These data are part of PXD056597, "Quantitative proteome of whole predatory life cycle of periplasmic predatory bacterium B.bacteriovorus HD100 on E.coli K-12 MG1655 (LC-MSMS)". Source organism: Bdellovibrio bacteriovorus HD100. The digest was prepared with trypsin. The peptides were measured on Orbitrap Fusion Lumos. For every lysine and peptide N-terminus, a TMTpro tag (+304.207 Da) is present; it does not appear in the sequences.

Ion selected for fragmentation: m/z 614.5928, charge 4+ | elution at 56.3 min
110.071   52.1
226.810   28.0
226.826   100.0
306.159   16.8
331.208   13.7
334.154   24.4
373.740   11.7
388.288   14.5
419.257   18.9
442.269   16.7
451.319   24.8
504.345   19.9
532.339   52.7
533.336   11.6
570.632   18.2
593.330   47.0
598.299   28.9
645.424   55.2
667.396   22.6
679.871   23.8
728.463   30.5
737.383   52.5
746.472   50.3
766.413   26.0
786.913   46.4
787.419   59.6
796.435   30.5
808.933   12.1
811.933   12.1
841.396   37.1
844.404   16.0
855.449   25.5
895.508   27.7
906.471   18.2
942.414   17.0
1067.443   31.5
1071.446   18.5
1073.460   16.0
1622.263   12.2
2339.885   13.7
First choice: GGILTHVDDEERHKAGI 0.90
Modified residues: only the fixed ones
Elemental formula: C94[13C]14H177N27[15N]4O33
Calculated mass: 2454.3476 Da
Error: -2.2 ppm
Share of listed intensity explained: 45%
Backbone bonds with an ion: 7 of 16
Taxon: Bdellovibrio bacteriovorus
Neutral mass: 2454.342 Da
Order not fixed by the main ion series: G1-G2, D9-I17
Assigned peaks:
679.87 → y9++
737.38 → y10++
786.91 → y11++
855.45 → y12++
570.63 → y12+++
419.26 → b2+
532.34 → b3+
645.42 → b4+
746.47 → b5+
442.27 → b6++
728.46 → b5-H2O+
504.35 → a3+
110.07 → Imm-H
787.42 → y11++ 13C